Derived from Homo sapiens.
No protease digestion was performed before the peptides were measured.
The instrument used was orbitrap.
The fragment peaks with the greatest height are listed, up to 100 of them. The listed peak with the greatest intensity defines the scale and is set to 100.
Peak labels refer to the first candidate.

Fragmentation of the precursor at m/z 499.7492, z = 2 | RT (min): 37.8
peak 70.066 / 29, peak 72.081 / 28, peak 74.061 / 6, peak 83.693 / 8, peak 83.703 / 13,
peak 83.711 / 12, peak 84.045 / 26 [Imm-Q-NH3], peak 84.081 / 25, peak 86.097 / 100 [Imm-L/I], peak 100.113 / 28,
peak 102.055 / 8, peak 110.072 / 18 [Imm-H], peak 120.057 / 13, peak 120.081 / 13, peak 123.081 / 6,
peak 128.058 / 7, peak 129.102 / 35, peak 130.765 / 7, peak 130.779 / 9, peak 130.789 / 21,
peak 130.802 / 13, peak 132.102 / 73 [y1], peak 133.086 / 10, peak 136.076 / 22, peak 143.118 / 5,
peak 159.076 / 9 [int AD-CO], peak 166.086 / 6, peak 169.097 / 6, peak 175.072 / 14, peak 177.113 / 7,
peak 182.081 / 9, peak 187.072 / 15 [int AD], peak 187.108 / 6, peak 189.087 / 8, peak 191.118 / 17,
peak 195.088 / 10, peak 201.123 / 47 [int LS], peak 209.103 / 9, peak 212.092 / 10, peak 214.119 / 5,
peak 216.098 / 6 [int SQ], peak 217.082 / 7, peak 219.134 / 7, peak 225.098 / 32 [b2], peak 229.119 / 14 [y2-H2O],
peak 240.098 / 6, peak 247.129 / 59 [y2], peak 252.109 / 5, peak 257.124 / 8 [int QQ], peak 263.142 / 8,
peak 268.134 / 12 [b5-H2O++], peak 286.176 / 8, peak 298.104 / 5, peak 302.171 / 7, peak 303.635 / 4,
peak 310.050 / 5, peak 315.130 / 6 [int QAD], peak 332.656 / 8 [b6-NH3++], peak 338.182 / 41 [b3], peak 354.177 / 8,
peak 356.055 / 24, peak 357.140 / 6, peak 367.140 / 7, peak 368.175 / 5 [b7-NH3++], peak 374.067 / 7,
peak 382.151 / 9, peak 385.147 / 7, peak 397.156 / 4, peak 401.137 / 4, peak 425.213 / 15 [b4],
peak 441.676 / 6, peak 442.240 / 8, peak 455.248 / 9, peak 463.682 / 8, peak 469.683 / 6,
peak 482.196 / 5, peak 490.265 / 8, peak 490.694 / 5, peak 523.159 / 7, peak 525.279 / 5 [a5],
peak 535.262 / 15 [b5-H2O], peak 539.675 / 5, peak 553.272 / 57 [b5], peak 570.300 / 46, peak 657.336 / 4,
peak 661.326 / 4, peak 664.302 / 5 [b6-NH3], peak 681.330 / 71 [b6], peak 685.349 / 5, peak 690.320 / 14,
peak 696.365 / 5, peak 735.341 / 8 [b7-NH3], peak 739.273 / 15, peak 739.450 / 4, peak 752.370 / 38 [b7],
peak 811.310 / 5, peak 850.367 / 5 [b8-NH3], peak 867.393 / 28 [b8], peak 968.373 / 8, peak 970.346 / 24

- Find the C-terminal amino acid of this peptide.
  Leucine or isoleucine (L/I)

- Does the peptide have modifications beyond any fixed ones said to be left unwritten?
  No, there is none to report.

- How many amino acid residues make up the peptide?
  A total of 9 residues.

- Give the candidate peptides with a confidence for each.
  SHLSQQADL
Estimated probability: 99%
Alternative assignments: n/a

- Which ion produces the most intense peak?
  The signal at m/z 86.097 is annotated Imm-L/I: the immonium ion of leucine or isoleucine.

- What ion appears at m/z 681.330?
  Assignment for m/z 681.330: b6, i.e. the first 6 residues (SHLSQQ), charge 1+.

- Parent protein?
  Dolichyl-diphosphooligosaccharide--protein glycosyltransferase subunit 2 (RPN2, P04844), residues 169 to 177.